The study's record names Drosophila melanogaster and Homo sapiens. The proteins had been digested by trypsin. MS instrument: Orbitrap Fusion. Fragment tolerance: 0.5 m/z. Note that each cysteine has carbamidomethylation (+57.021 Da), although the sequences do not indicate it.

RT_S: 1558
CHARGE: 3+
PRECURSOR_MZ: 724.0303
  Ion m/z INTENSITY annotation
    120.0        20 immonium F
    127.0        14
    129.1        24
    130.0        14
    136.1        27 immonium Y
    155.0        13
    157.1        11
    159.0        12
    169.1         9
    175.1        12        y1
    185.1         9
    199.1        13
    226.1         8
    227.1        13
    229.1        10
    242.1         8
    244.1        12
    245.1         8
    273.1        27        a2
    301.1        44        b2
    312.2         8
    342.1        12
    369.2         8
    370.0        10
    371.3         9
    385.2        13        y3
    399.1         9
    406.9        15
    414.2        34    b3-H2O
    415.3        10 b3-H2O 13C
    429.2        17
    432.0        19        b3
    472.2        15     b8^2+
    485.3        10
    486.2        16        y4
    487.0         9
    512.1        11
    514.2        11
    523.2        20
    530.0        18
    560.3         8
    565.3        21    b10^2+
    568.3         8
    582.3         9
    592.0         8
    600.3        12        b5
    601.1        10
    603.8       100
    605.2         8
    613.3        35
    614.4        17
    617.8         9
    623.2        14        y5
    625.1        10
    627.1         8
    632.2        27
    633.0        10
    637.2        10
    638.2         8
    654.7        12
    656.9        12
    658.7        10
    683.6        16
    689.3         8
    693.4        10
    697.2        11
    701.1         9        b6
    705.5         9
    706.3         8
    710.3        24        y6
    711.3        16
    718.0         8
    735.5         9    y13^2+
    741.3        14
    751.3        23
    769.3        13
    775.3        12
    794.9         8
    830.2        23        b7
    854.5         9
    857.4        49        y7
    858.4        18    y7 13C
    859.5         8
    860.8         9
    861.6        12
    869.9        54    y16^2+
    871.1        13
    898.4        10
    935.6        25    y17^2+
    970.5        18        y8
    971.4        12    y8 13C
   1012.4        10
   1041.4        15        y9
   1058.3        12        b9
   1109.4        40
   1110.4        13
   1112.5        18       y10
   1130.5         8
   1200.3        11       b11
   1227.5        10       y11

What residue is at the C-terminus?
Arginine (R)

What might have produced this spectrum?
HYMPATEIDAAIFSHTPIR (99%)

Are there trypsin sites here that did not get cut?
No, none.

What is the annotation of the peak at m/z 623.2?
m/z 623.2 corresponds to y5, i.e. the last 5 residues (HTPIR), charge 1+.